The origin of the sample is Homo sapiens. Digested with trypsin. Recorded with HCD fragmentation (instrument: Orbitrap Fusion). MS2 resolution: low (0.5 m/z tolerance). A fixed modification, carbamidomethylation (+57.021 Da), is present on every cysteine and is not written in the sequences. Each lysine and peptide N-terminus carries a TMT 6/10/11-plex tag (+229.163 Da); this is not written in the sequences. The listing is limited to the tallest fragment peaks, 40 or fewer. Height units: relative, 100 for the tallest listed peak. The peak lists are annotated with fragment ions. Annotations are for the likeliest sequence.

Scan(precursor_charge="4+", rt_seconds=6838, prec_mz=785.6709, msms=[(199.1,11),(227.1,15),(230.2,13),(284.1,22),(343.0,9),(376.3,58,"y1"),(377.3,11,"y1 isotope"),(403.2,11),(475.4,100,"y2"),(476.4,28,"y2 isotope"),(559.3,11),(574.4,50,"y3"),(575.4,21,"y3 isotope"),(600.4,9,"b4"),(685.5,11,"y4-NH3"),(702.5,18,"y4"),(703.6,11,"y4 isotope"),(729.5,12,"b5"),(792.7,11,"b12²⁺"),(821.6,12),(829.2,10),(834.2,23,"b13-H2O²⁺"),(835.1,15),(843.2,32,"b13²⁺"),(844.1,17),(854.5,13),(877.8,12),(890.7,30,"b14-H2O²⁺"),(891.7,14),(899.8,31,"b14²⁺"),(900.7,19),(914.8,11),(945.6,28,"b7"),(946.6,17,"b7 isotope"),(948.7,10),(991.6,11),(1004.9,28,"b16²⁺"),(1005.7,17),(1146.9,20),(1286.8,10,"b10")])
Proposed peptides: {"EGLAESEPMICHTLPLPEGFQVVK": "confident"}
Chemical formula: C135[13C]8H229N31[15N]2O41S2; Calculated mass: 3138.6499 Da; Mass error: +1.5 ppm; Matched intensity: 66%; Taxon: Homo sapiens